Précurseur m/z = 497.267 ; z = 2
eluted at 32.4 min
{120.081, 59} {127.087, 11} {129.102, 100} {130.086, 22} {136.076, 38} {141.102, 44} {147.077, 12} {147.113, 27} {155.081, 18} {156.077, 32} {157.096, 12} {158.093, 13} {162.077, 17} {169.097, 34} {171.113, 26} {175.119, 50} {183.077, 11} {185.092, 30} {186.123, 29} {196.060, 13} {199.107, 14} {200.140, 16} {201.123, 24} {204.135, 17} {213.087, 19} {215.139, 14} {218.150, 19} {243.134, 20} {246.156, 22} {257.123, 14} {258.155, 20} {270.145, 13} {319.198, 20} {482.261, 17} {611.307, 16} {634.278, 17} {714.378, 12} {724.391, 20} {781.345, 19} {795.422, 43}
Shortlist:
#1 TPALEYTAK (99%)
Modifications: none
Bonds covered: 7 of 8
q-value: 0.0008
Observed mass: 992.519 Da
Residues the ladder does not order: T1-P2
Fragment matches:
m/z 129.102: y1-H2O
m/z 795.422: y7
m/z 136.076: immonium Y
m/z 147.113: y1
m/z 171.113: a2
m/z 201.123: y2-NH3
m/z 130.086: y1-NH3
m/z 724.391: y6
m/z 319.198: y3
m/z 218.150: y2
m/z 482.261: y4
m/z 611.307: y5
m/z 200.140: y2-H2O
m/z 199.107: b2
m/z 270.145: b3

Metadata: Conditions of this sample: material: conidial surface peptides (trypsin shaving); medium: potato dextrose agar. Protease: trypsin. The instrument used was Q Exactive HF.